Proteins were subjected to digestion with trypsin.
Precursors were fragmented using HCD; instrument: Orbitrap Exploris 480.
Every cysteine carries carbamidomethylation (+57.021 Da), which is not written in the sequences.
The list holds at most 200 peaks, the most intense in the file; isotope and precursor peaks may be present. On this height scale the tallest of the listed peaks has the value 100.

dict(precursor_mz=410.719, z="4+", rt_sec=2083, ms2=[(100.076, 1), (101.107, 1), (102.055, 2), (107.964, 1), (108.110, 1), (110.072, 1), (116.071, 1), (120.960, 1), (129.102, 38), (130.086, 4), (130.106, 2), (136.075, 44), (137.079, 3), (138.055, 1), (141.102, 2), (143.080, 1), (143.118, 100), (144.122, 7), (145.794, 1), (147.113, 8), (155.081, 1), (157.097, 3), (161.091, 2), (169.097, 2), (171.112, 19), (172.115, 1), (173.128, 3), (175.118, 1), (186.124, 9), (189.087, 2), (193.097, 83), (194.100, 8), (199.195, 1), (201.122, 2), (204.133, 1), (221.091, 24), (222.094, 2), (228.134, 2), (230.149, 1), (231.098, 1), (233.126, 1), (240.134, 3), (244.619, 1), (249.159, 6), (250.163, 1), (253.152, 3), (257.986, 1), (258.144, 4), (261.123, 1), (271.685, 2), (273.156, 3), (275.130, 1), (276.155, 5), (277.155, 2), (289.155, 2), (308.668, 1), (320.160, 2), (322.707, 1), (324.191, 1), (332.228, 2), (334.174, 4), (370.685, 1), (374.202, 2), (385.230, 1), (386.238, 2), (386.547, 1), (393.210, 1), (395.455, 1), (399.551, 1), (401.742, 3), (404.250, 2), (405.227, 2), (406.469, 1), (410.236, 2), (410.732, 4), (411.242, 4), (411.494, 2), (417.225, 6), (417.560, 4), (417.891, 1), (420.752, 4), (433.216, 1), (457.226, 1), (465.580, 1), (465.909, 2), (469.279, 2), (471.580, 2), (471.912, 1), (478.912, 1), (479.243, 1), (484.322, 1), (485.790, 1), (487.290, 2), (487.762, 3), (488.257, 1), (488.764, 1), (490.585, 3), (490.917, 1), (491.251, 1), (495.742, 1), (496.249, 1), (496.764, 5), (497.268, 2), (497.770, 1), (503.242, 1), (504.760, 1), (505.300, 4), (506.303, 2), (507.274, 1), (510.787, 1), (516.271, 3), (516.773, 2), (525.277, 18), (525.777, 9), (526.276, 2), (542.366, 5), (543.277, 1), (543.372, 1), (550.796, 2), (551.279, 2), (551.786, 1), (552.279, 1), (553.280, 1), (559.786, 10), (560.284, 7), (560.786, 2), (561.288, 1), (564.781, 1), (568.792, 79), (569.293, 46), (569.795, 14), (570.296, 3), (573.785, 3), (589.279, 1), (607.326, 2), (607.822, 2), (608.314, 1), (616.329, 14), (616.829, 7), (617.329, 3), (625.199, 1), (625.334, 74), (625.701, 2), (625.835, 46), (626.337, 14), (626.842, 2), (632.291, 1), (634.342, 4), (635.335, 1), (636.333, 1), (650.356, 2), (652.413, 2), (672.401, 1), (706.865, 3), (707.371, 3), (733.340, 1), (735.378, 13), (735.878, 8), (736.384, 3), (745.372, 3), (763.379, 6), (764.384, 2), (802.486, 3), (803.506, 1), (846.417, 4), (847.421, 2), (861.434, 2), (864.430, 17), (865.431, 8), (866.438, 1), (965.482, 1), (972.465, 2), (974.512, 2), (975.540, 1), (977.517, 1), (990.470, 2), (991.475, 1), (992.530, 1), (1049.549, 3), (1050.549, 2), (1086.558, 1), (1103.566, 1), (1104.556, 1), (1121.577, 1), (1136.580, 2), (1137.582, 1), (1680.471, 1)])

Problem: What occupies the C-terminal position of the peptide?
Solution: That is lysine (K).

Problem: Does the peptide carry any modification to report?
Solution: No reportable modification.

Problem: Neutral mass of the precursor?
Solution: 1638.847 Da, obtained as 4 × (m/z − 1.00728).

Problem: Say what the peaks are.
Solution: 147.113 (y1), 276.155 (y2), 404.250 (y3), 505.300 (y4), 253.152 (y4(2+)), 634.342 (y5), 763.379 (y6), 864.430 (y7), 992.530 (y8), 496.764 (y8(2+)), 1049.549 (y9), 525.277 (y9(2+)), 1136.580 (y10), 568.792 (y10(2+)), 625.334 (y11(2+)), 417.225 (y11(3+)), 706.865 (y12(2+)), 471.580 (y12(3+)), 735.378 (y13(2+)), 490.585 (y13(3+)), 171.112 (b2), 228.134 (b3), 129.102 (y1-18), 130.086 (y1-17), 258.144 (y2-18), 386.238 (y3-18), 487.290 (y4-18), 616.329 (y5-18), 308.668 (y5-18(2+)), 745.372 (y6-18), 846.417 (y7-18), 974.512 (y8-18), 487.762 (y8-18(2+)), 488.257 (y8-17(2+)), 516.271 (y9-18(2+)), 559.786 (y10-18(2+)), 143.118 (a2), 157.097 (internal VG), 173.128 (internal LS-28), 186.124 (internal GK), 193.097 (internal GY-28), 201.122 (internal LS), 221.091 (internal GY), 230.149 (internal KT), 231.098 (internal TE), 249.159 (internal YL-28), 273.156 (internal SGK), 277.155 (internal YL), 320.160 (internal VGY), 334.174 (internal GYL), 374.202 (internal SGKT), 101.107 (immonium K), 102.055 (immonium E), 136.075 (immonium Y), 130.106 (y1-18+i), 137.079 (immonium Y+i), 144.122 (a2+i), 172.115 (b2+i), 194.100 (internal GY-28+i), 222.094 (internal GY+i), 250.163 (internal YL-28+i), 417.560 (y11(3+)+i), 417.891 (y11(3+)+2i), 471.912 (y12(3+)+i), 490.917 (y13(3+)+i), 491.251 (y13(3+)+2i), 497.268 (y8(2+)+i), 497.770 (y8(2+)+2i), 506.303 (y4+i), 516.773 (y9-18(2+)+i), 525.777 (y9(2+)+i), 526.276 (y9(2+)+2i), 560.284 (y10-18(2+)+i), 560.786 (y10-18(2+)+2i), 561.288 (y10-18(2+)+3i), 569.293 (y10(2+)+i), 569.795 (y10(2+)+2i), 570.296 (y10(2+)+3i), 617.329 (y5-18+i), 625.835 (y11(2+)+i), 626.337 (y11(2+)+2i), 626.842 (y11(2+)+3i), 707.371 (y12(2+)+i), 735.878 (y13(2+)+i), 736.384 (y13(2+)+2i), 764.384 (y6+i), 847.421 (y7-18+i), 865.431 (y7+i), 866.438 (y7+2i), 1050.549 (y9+i), 1137.582 (y10+i)

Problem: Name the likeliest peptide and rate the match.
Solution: AVGYLSGKTEETKEK
How sure: very high

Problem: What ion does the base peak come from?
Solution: Ion: a2. m/z: 143.118. Corresponds to the first 2 residues (AV), charge 1+, minus CO.

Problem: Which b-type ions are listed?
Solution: b2 and b3.

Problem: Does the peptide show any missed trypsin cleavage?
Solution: After K8 and K13; 2 in total.